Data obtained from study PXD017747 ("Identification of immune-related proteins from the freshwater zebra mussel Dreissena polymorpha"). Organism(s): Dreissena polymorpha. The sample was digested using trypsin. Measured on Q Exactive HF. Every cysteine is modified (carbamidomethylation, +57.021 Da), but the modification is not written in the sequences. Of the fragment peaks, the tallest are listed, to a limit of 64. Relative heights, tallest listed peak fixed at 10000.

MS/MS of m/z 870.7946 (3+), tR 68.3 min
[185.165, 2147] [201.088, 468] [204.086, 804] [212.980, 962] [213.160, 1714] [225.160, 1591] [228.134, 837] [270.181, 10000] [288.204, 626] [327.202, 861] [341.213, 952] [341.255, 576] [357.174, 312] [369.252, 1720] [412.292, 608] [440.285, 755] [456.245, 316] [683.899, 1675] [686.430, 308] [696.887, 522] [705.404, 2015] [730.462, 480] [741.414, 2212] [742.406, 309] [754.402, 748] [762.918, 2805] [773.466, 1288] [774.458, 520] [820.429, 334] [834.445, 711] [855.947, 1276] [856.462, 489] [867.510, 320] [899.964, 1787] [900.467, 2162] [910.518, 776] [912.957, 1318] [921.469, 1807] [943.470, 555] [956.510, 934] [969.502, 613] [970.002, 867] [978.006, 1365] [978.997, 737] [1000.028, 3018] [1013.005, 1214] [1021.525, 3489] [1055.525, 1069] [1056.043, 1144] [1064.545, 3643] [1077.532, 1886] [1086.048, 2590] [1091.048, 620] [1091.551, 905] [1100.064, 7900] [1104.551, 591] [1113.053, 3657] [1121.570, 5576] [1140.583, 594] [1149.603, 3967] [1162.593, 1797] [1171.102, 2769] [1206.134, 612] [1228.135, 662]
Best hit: GVIVAESIMADDRETLHSLNIK(+43.01)R - 85%
Modified residues: carbamylation on K22; Theoretical neutral mass: 2609.3595 Da; Error: +0.9 ppm; Backbone bonds with an ion: 13 of 22; Protein: Vitellogenin domain-containing protein (DPMN_192633, A0A9D4BFA6); Residues the ladder does not order: G1-I3, R13-L16, L19-R23
Ions assigned:
ion	m/z
VI-CO internal	185.165
AE internal	201.088
VI internal	213.160
LN internal	228.134
b3	270.181
a4	341.255
b4	369.252
a5	412.292
b5	440.285
y5	686.430
y11-NH3 2+	696.887
y11 2+	705.404
y12-NH3 2+	754.402
y12 2+	762.918
y6	773.466
y13 2+	820.429
y14 2+	855.947
y7	910.518
y15-NH3 2+	912.957
y15 2+	921.469
y16-NH3 2+	969.502
y16-NH3 2+ iso1	970.002
y16 2+	978.006
y17-NH3 2+	1013.005
y17 2+	1021.525
y18-NH3 2+	1077.532
y18 2+	1086.048
y19-NH3 2+	1113.053
y19 2+	1121.570
y20-NH3 2+	1162.593
y20 2+	1171.102